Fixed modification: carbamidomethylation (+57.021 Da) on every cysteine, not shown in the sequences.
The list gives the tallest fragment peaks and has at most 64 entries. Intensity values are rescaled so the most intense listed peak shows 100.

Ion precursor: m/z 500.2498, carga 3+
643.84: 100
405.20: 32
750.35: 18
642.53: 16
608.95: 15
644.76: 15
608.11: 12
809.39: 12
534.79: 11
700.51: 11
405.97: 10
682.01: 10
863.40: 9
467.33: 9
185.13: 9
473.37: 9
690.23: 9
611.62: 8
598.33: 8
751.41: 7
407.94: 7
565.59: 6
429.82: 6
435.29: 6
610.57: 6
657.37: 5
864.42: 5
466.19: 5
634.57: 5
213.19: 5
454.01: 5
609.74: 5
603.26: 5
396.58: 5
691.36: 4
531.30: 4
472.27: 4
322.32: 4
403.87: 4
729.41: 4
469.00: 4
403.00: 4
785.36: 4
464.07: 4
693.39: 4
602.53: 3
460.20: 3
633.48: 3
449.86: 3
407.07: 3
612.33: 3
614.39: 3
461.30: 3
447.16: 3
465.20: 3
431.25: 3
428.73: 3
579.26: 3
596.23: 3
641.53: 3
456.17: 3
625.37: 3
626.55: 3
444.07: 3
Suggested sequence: VLAM[+15.9949]SGDPNYLHR[+10.0083] (prob. 99%)
PTMs: oxidation on M4 and a heavy SILAC label on R13
Calculated mass: 1497.7274 Da
Error: +0.1 ppm
Share of listed intensity explained: 45%
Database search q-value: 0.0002
Organism: Homo sapiens
Stretches of unproven order: S5-D7, P8-N9, L11-H12
Fragment annotation:
185.13  y1
435.29  y3
598.33  y4
809.39  y6
405.20  y6++
534.79  y9++
608.11  y10++
643.84  y11++
700.51  y12++
467.33  y12+++
213.19  b2
431.25  b4
690.23  b7

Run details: The material is from Homo sapiens. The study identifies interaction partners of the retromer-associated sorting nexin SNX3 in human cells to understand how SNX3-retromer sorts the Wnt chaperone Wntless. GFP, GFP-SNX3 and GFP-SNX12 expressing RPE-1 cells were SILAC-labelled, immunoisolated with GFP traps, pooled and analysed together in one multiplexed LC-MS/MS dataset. Conditions of this sample: strain: RPE-1; material: cell lysate; extract: GFP nanotrap immunoprecipitation; silac channels: GFP (light), GFP-SNX3 (medium), GFP-SNX12 (heavy). The peptides come from proteins digested with trypsin. Instrument: LTQ Orbitrap Velos, CID. The fragment scans are low resolution (about ±0.5 m/z).